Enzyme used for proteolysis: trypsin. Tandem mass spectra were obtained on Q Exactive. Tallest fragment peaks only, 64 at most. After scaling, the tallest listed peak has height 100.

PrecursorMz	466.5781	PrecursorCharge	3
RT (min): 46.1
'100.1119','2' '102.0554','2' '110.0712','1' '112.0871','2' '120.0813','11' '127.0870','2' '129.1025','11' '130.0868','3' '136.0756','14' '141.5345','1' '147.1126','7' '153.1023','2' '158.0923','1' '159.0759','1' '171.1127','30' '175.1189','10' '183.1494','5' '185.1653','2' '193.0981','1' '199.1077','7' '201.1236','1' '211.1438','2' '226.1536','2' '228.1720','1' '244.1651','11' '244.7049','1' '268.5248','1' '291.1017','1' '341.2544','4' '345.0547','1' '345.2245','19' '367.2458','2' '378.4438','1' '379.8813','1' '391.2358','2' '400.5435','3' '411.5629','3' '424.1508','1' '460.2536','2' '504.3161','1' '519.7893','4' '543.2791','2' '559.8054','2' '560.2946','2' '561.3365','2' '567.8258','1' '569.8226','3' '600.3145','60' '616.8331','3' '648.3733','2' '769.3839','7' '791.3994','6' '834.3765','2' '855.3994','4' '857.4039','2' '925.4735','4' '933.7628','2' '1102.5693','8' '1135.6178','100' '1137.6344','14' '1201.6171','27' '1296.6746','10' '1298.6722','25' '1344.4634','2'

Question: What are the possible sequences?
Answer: TPPIRPM[Oxidation]EN[Deamidated]GLR
How sure: 95%

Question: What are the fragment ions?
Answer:
175.12 → y(1)
345.22 → y(3)
460.25 → y(4)
1102.57 → y(9)
600.31 → y(10)++
400.54 → y(10)+++
1296.67 → y(11)
199.11 → b(2)
158.09 → y(1)-NH3
769.38 → y(7)-CH4SO
543.28 → y(9)-NH3++
1135.62 → y(10)-CH4SO
391.24 → b(4)-H2O
171.11 → a(2)
367.25 → internal PIR
102.06 → imm(E)
112.09 → imm(R-NH3)